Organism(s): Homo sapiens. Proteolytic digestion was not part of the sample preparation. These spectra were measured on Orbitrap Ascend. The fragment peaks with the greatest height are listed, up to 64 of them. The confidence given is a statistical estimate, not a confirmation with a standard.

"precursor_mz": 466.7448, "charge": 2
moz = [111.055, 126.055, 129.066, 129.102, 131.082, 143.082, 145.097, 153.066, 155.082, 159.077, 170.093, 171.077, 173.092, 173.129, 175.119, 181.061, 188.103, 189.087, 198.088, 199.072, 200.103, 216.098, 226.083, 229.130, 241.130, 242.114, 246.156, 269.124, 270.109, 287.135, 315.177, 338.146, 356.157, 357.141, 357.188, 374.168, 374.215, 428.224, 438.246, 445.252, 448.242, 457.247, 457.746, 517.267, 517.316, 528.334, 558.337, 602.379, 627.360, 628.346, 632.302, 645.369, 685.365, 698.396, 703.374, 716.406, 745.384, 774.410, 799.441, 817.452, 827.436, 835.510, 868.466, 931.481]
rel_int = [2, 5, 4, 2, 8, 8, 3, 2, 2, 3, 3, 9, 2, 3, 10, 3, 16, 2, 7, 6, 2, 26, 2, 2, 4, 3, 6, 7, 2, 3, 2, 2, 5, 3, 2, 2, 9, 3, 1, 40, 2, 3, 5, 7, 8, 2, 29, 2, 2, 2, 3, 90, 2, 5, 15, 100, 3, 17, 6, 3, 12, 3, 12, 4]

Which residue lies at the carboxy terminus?
R = arginine.

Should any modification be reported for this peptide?
None.

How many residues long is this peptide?
10 residues.

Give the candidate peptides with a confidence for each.
SAAGEGTLAR (99%)

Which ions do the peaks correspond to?
a2 131.082 | b2 159.077 | y1 175.119 | y2-NH3 229.130 | y2 246.156 | b4-H2O 269.124 | b4 287.135 | y6-H2O 628.346 | y7-H2O 685.365 | y7 703.374 | y8 774.410 | y9-H2O 827.436
Likely also present: NTASIAQAR/2 at m/z 466.25, with b2 216.098 | b4 374.168 | y3 374.215 | y4 445.252 | y5 558.337 | y6 645.369 | y7 716.406 | y8 817.452